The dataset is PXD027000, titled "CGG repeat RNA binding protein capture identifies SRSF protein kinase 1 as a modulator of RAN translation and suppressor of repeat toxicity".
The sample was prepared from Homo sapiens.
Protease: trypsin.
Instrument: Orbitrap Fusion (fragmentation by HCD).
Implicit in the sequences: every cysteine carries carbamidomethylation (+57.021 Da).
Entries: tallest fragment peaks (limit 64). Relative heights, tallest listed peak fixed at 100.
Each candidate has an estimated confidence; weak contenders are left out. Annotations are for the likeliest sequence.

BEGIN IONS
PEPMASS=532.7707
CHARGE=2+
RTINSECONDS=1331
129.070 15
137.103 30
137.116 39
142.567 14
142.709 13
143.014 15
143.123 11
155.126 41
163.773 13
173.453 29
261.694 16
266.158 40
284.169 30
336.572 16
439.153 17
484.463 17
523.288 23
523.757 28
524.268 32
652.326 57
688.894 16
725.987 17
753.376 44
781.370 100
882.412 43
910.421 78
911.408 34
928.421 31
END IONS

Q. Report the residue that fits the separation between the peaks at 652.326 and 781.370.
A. Taking the difference yields 129.044, in agreement with glutamate (E), residue mass 129.043.

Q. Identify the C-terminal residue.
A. K (lysine).

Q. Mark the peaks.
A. y1 (155.126) | y2 (284.169) | b4 (523.288) | b5 (652.326) | b6 (781.370) | b7 (910.421) | y1-H2O (137.116) | y2-H2O (266.158) | a6 (753.376) | a7 (882.412) | precursor-H2O^2 (523.757)

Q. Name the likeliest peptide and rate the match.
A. R(+10.01)INEEEEK(+8.01) (very strong)